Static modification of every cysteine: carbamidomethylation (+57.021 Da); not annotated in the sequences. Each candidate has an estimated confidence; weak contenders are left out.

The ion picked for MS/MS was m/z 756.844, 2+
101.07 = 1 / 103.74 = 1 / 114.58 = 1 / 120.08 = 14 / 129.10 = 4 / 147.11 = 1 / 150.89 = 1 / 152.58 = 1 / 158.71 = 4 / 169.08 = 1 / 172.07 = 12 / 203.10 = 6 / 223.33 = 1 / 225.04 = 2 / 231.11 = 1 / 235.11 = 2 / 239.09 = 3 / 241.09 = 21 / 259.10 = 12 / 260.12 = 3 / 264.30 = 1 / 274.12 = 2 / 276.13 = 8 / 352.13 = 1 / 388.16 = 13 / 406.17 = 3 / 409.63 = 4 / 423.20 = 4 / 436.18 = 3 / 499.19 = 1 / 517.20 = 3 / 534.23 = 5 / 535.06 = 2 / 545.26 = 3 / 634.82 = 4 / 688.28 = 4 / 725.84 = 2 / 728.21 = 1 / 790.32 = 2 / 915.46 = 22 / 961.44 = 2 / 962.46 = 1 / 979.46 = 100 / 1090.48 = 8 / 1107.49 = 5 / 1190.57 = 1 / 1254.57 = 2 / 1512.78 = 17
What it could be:
1. NGSFQPTNEM[Oxidation]MLK (tentative)
2. NGSFQPTNEMM[Oxidation]LK (tentative)
The doubt is over which residue is modified.
Protein: Acyl-CoA-binding domain-containing protein 5 (ACBD5, Q5T8D3) | Neutral mass: 1511.673 Da
Ions assigned (best match): 147.11 is y1, 979.46 is y8, 1254.57 is y10, 172.07 is b2, 259.10 is b3, 406.17 is b4, 534.23 is b5, 129.10 is y1-H2O, 915.46 is y8-CH4SO, 961.44 is y8-H2O, 1090.48 is y9-NH3, 545.26 is y9-H2O++, 241.09 is b3-H2O, 388.16 is b4-H2O, 517.20 is b5-NH3, 231.11 is a3, 235.11 is int SF, 276.13 is int FQ, 101.07 is imm(Q), 120.08 is imm(F)

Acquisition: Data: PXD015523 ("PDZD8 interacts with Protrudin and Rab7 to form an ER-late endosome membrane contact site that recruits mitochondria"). The sample derives from Homo sapiens. DSP-crosslinked HCT116 lysates; antibody pull-down on protein G magnetic beads, on-column trypsin digestion, C18 StageTips; 50 cm PepMap column, 140 min gradient, Q Exactive Plus, data-dependent top-10 HCD; MaxQuant/Andromeda peak lists. Proteolytic enzyme: trypsin. Instrument used: Q Exactive Plus. These are deconvoluted peaks, so an ion of higher charge, the precursor included, can appear at its 1+ m/z.